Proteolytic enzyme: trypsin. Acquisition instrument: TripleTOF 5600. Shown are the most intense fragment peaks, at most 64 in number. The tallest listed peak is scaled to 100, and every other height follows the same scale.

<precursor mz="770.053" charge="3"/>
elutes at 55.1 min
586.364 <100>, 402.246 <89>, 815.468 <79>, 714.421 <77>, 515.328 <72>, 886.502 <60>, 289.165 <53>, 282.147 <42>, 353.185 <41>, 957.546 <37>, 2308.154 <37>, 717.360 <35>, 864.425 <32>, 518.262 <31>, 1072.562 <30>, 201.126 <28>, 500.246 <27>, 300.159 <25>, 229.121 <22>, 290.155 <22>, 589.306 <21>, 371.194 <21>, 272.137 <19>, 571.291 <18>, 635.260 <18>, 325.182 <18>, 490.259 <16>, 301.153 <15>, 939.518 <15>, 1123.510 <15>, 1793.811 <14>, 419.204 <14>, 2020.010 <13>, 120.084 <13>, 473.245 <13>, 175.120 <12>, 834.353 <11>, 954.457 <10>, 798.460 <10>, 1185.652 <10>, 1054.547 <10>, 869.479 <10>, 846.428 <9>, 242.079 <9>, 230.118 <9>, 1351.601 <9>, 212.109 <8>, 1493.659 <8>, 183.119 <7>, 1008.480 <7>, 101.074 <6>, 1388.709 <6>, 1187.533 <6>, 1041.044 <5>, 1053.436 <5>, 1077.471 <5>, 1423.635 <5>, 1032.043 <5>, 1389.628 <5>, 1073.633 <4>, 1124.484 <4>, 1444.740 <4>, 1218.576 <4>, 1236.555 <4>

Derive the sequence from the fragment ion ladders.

The precursor, m/z 770.053 with charge state 3+, has neutral mass 2307.137 Da.

y series | from C-terminus | start H2O + H+ (19.018):
y1 175.120: +156.102 = R
y2 289.165: +114.045 = N
y3 402.246: +113.081 = L/I
y4 515.328: +113.082 = L/I
y5 586.364: +71.036 = A
y6 714.421: +128.057 = Q
y7 815.468: +101.047 = T
y8 886.502: +71.034 = A
y9 957.546: +71.044 = A
y10 1072.562: +115.016 = D
y11 1185.652: +113.090 = L/I
y ion 1444.740: +259.088 = maybe C(+57.02) + V, or M + Q; order not shown
MH+ minus the last y ion: 863.40 = residues not identified by this step

b series, N-terminal residue first, counted from a proton (1.007):
b2 229.121: +228.114 = maybe D + L/I, or E + V; order not shown
b3 300.159: +71.038 = A
b4 371.194: +71.035 = A
b5 518.262: +147.068 = F
b6 589.306: +71.044 = A
b7 717.360: +128.054 = Q
b8 864.425: +147.065 = F
b10 1008.480: +144.055 = maybe G + S; order not shown
b11 1123.510: +115.030 = D
b ion 2020.010: +896.500 = residues not identified by this step
Going from the last b ion to the whole peptide (MH+ minus water): 270.12 = residues not identified by this step

Partial sequence: (228.114 Da)AAFAQF(144.055 Da)DLDAATQALLNR. Each L may be isoleucine.

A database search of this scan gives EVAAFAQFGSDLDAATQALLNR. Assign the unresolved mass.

228.114 = EV (calculated 228.111)
144.055 = GS (calculated 144.053)
The peptide's calculated mass is 2307.150 Da.

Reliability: very strong, 99%
Fragment assignments:
* 175.120 = y1+
* 201.126 = a2+
* 229.121 = b2+
* 272.137 = y2-NH3+
* 282.147 = b3-H2O+
* 289.165 = y2+
* 300.159 = b3+
* 301.153 = int. ATQ
* 353.185 = b4-H2O+
* 371.194 = b4+
* 402.246 = y3+
* 500.246 = b5-H2O+
* 515.328 = y4+
* 518.262 = b5+
* 571.291 = b6-H2O+
* 586.364 = y5+
* 589.306 = b6+
* 714.421 = y6+
* 717.360 = b7+
* 798.460 = y7-NH3+
* 815.468 = y7+
* 846.428 = b8-H2O+
* 864.425 = b8+
* 869.479 = y8-NH3+
* 886.502 = y8+
* 957.546 = y9+
* 1008.480 = b10+
* 1054.547 = y10-H2O+
* 1072.562 = y10+
* 1123.510 = b11+
* 1185.652 = y11+
* 1218.576 = b12-H2O+
* 1351.601 = b13+
* 1444.740 = y14+
* 1793.811 = b18+
* 2020.010 = b20+
* 2308.154 = precursor+